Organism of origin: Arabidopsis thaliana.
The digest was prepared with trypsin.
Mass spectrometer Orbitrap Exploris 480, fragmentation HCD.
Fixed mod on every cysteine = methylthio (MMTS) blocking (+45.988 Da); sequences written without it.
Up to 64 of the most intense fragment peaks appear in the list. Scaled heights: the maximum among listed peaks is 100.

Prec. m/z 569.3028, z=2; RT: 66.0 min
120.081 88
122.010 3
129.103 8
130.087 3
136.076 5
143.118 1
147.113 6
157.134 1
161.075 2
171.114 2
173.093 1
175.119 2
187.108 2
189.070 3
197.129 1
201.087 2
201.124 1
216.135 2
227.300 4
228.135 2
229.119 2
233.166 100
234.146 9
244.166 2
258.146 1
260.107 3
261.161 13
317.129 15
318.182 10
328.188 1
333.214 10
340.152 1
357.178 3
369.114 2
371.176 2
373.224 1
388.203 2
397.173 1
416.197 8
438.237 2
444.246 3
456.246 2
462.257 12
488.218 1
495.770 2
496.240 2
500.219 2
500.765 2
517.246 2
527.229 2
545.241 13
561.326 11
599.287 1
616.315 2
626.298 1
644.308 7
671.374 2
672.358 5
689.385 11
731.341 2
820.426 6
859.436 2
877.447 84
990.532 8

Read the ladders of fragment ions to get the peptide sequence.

Precursor: m/z 569.3028; charge: 2+; neutral mass: 1136.591 Da.

y series (read from the C-terminus; start 19.018, water plus a proton):
y1 147.113: +128.095 = K
y2 234.146: +87.033 = S
y3 333.214: +99.068 = V
y4 462.257: +129.043 = E
y5 561.326: +99.069 = V
y6 689.385: +128.059 = Q
y7 820.426: +131.041 = M
y8 877.447: +57.021 = G
y9 990.532: +113.085 = L/I
Whole peptide (MH+) minus the last y ion: 147.07 = F

From a start of one proton (1.007), the b ions read from the N-terminal end:
b2 261.161: +260.154 = maybe F + L/I; order not shown
b3 318.182: +57.021 = G

Sequence matched: FIGMQVEVSK (theoretical mass 1136.590 Da). Telling L from I takes more than these masses.

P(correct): 99%
Identified fragments:
120.081: imm. F
129.103: y1-18
130.087: y1-17
143.118: IG-28 internal
147.113: y1
161.075: GM-28 internal
171.114: IG internal
187.108: VS internal
189.070: GM internal
201.124: VE-28 internal
216.135: y2-18
228.135: QV internal
229.119: VE internal
233.166: a2
234.146: y2
260.107: MQ internal
261.161: b2
317.129: GMQ internal
318.182: b3
328.188: VEV internal
333.214: y3
357.178: QVE internal
416.197: GMQV internal
444.246: y4-18
456.246: QVEV internal
462.257: y4
488.218: MQVE internal
495.770: y9^2
561.326: y5
671.374: y6-18
672.358: y6-17
689.385: y6
820.426: y7
859.436: y8-18
877.447: y8
990.532: y9